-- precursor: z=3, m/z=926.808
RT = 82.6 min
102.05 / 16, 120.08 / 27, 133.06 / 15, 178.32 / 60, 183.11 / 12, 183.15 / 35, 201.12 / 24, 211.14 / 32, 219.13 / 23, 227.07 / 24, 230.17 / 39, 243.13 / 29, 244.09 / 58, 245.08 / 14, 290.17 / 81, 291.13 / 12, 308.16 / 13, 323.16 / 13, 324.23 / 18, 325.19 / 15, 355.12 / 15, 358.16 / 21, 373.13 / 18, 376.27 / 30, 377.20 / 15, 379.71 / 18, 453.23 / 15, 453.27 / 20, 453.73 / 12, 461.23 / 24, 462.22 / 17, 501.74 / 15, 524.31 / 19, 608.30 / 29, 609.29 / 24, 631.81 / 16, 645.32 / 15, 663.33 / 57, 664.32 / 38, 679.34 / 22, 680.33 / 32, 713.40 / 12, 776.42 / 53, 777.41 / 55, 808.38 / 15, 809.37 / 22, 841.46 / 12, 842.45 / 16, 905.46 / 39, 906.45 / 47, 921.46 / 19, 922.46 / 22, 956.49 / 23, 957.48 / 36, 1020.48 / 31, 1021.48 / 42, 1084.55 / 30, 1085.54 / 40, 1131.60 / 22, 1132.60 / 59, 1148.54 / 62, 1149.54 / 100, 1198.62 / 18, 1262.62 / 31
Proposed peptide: (tmt)-C(triox)NLVPTDEITVYYNAK(tmt)SEGR
Reliability: very weak
Observed mass: 2777.402 Da
Interpreted peaks:
1149.54,b8
230.17,whole tag
905.46,b6
1262.62,b9
1020.48,b7
608.30,b3
102.05,imm E

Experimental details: Origin (species): Mus musculus. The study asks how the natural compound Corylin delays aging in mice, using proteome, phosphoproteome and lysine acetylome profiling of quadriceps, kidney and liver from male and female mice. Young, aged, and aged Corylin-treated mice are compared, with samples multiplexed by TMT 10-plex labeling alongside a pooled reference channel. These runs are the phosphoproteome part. Experimental condition: strain: C57BL/6J; material: quadriceps muscle; extract: TiO2 phosphopeptide enrichment (acetyl-lysine flow-through); sex: female; mixed groups: young, aged, aged + Corylin, pooled reference. Cleaved with trypsin. Spectra from Orbitrap Fusion Lumos.